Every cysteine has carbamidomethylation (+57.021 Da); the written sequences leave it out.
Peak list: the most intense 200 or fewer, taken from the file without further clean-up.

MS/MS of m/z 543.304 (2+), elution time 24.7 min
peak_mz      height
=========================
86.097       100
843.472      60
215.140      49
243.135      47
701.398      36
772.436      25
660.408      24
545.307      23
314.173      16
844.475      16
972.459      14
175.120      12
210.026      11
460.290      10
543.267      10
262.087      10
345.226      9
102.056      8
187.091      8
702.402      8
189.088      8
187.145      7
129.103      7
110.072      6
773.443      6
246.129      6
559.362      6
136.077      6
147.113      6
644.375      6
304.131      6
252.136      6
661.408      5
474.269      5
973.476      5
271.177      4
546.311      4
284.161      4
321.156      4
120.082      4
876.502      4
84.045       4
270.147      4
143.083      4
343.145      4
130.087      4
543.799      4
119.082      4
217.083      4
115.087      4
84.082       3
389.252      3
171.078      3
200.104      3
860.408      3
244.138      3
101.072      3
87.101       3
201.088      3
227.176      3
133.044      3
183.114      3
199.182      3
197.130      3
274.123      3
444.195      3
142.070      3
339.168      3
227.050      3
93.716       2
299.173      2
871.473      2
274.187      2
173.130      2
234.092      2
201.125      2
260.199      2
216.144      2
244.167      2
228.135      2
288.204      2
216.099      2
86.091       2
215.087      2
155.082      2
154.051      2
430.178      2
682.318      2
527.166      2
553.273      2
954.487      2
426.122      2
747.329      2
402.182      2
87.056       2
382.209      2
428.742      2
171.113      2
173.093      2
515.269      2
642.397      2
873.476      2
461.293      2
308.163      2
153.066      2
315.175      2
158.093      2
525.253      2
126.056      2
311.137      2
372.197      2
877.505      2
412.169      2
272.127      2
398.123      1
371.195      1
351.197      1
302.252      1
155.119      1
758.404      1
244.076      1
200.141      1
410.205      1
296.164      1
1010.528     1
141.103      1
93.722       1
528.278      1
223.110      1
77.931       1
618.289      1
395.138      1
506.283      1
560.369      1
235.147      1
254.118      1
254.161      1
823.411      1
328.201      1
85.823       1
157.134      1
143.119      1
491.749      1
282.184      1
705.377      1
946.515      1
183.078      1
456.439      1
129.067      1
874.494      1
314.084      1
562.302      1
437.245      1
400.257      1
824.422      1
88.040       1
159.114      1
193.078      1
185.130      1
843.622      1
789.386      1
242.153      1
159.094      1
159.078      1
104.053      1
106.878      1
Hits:
1) LEAAGVAEGLR: 0.99
Molecular formula: C46H80N14O16
Share of listed intensity explained: 57%
Bond coverage: 9 of 10
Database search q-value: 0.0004
Protein: MHC class I antigen (Eqca-16, Q0R0D3)
Taxon: Equus caballus
Peaks accounted for:
* 84.045 = immonium E-H2O
* 86.097 = immonium L/I
* 87.101 = immonium L/I 13C
* 101.072 = internal AG-CO
* 102.056 = immonium E
* 115.087 = internal AA-CO
* 129.067 = internal AG
* 143.083 = internal AA
* 143.119 = internal VA-CO
* 158.093 = y1-NH3
* 171.113 = internal VA
* 173.093 = internal EA-CO
* 175.120 = y1
* 183.078 = internal EA-H2O
* 200.104 = internal AAG
* 201.088 = internal EA
* 215.140 = a2
* 216.144 = a2 13C
* 228.135 = internal AGV
* 243.135 = b2
* 244.138 = b2 13C
* 271.177 = y2-NH3
* 272.127 = internal EAA
* 288.204 = y2
* 296.164 = b3-H2O
* 299.173 = internal AAGV
* 314.173 = b3
* 315.175 = b3 13C
* 328.201 = y3-NH3
* 345.226 = y3
* 371.195 = internal AEGL
* 474.269 = y4
* 528.278 = y5-NH3
* 545.307 = y5
* 546.311 = y5 13C
* 644.375 = y6
* 701.398 = y7
* 702.402 = y7 13C
* 772.436 = y8
* 773.443 = y8 13C
* 843.472 = y9
* 844.475 = y9 13C

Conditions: Sample organism: Equus caballus. Recorded for this sample: material: airway mucus from bronchoalveolar lavage fluid; extract: Alcian Blue precipitated mucus pellet, FASP tryptic digest. Peptides were produced with trypsin as the protease. The instrument was Q Exactive HF, and the fragmentation method was HCD.